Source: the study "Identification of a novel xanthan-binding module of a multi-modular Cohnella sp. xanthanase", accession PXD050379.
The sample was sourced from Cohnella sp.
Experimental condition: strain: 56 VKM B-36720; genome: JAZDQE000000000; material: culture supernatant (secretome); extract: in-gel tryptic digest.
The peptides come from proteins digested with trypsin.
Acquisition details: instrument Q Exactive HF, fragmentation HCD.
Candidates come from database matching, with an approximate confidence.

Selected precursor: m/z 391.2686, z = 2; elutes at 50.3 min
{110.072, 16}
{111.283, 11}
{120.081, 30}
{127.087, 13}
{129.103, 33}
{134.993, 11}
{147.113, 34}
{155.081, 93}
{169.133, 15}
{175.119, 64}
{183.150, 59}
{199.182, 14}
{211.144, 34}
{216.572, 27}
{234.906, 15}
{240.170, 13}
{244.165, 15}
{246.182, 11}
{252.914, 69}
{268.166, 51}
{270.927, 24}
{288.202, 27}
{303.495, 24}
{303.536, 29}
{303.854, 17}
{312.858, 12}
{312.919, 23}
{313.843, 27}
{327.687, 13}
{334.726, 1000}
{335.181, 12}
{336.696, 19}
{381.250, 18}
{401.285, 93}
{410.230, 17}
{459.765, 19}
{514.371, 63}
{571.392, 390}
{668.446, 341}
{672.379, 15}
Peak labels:
| m/z | ion |
|---|---|
| 175.12 | y1+ +R |
| 288.20 | y2+ +L |
| 401.29 | y3+ +L |
| 514.37 | y4+ +I |
| 571.39 | y5+ +G |
| 668.45 | y6+ +P |
| 334.73 | y6++ |
| 211.14 | b2+ +IP |
| 268.17 | b3+ +G |
| 381.25 | b4+ +I |
| 183.15 | a2+ |
| 240.17 | a3+ |
| 127.09 | int(PG-CO) |
| 155.08 | int(PG) |
Sequence: IPGILLR
Confidence: 99%
Modifications: none; Elemental formula: C37H68N10O8; Matched intensity: 80%; Backbone bonds with an ion: 6 of 6; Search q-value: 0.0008; From protein: Methylthioribulose-1-phosphate dehydratase (mtnB, A0ABT6TG43); Protein positions: 170-176; Observed mass: 780.523 Da; Order not shown by the fragments: none